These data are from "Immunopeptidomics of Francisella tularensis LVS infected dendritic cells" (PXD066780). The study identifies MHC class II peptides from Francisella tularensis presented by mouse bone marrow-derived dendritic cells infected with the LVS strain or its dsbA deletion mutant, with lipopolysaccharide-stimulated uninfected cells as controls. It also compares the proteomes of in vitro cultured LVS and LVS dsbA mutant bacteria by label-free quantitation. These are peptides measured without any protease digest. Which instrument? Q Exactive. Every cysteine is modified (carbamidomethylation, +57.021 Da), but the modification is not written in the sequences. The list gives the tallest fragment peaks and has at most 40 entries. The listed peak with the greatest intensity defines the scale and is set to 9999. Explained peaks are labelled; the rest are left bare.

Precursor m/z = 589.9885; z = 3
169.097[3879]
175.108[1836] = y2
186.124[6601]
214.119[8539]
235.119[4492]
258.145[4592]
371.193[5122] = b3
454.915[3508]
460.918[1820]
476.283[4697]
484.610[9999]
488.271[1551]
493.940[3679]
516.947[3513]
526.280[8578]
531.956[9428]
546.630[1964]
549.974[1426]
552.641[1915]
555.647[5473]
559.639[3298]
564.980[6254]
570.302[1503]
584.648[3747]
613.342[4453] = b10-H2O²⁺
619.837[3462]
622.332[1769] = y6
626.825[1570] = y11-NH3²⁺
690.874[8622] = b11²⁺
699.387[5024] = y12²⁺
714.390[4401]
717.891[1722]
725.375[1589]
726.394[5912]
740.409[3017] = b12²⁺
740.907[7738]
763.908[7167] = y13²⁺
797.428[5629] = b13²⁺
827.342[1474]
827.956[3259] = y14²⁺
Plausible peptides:
1) [Acetyl]-AKEKFERSKPHVNVG (99%)
Molecular formula: C78H126N24O23
Precursor mass error: +0.5 ppm
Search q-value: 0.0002
From protein: Elongation factor Tu (tuf, Q2A1M0)
Protein's organism: Francisella tularensis
Stretches of unproven order: K4-K9, P10-H11, V14-G15